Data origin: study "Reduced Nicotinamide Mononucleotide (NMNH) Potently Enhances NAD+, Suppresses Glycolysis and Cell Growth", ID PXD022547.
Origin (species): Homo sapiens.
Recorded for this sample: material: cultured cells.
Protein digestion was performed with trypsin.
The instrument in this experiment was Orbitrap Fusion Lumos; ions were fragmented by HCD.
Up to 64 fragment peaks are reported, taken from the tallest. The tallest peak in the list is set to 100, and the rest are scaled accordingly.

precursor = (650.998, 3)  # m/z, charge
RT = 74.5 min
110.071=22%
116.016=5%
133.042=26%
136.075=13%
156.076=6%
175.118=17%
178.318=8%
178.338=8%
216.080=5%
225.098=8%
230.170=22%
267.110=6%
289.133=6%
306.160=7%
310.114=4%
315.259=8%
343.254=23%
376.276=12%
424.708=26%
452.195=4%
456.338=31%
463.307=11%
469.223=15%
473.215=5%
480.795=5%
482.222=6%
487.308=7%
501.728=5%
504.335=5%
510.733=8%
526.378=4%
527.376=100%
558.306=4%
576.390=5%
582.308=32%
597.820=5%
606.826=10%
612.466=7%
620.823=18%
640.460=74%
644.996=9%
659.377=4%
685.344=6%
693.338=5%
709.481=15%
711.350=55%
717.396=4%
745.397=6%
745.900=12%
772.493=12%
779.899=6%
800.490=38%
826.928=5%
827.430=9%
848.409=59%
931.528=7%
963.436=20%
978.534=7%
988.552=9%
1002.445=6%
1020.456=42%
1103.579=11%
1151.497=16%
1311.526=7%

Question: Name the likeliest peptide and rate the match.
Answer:
1) [+229.1629]-ILALC[+57.0215]MGN[+0.9840]HELYMR	99%

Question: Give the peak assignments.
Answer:
ion	m/z
H immonium	110.071
C(cam) immonium	133.042
Y immonium	136.075
y1	175.118
tag ion	230.170
internal HE	267.110
y2-NH3	289.133
y2	306.160
internal GN[+0.9840]H	310.114
a1	315.259
b1	343.254
y6(2+)	424.708
y3-NH3	452.195
b2	456.338
y3	469.223
y7-H2O(2+)	473.215
y7(2+)	482.222
y8-H2O(2+)	501.728
y8(2+)	510.733
b3	527.376
y4	582.308
a4	612.466
b9(2+)	620.823
b4	640.460
precursor-H2O(3+)	644.996
b10(2+)	685.344
y5-H2O	693.338
y5	711.350
a5	772.493
b5	800.490
y6	848.409
b6	931.528
y7	963.436
b7	988.552
y8-H2O	1002.445
y8	1020.456
b8	1103.579
y9	1151.497
y10	1311.526

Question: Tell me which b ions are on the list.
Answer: b1, b2, b3, b4, b5, b6, b7, b8, b9 and b10.